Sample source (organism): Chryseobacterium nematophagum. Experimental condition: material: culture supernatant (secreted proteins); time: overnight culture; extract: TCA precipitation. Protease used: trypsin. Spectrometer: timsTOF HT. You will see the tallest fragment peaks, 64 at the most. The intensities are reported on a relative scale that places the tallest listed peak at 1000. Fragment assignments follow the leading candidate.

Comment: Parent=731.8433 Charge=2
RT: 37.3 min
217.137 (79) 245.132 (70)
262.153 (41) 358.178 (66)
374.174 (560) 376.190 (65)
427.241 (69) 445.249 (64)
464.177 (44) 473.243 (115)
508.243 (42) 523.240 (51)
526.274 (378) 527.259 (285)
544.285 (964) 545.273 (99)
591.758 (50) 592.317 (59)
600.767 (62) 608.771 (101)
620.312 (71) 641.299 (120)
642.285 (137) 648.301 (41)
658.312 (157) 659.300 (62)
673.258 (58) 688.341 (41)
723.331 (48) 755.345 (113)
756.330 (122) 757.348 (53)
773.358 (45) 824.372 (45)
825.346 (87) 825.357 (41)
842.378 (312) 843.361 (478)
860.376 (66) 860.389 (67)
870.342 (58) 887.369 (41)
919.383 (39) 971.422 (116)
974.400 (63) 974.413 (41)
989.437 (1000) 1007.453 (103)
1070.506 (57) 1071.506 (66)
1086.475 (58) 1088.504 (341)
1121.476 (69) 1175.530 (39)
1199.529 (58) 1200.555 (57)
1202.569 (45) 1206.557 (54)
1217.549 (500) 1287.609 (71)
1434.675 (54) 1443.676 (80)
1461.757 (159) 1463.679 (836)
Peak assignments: 262.15 -> y2 +SR; 376.19 -> y3 +N; 544.29 -> y5 +PA; 756.33 -> y7 +N[Ammonia-loss]D; 843.36 -> y8 +S; 245.13 -> b2 +MI; 374.17 -> b3 +E; 473.24 -> b4 +V; 620.31 -> b5 +F; 919.38 -> b8 +SN[Ammonia-loss]D; 358.18 -> y3-H2O; 526.27 -> y5-H2O; 527.26 -> y5-NH3; 641.30 -> y6-H2O; 642.29 -> y6-NH3; 825.35 -> y8-H2O; 600.77 -> y11-H2O++; 217.14 -> a2; 445.25 -> a4; 592.32 -> a5; 723.33 -> prec-NH3++
Call: MIEVFSN[Ammonia-loss]DPANSR 65% or anything else 35%
Neutral mass: 1461.672 Da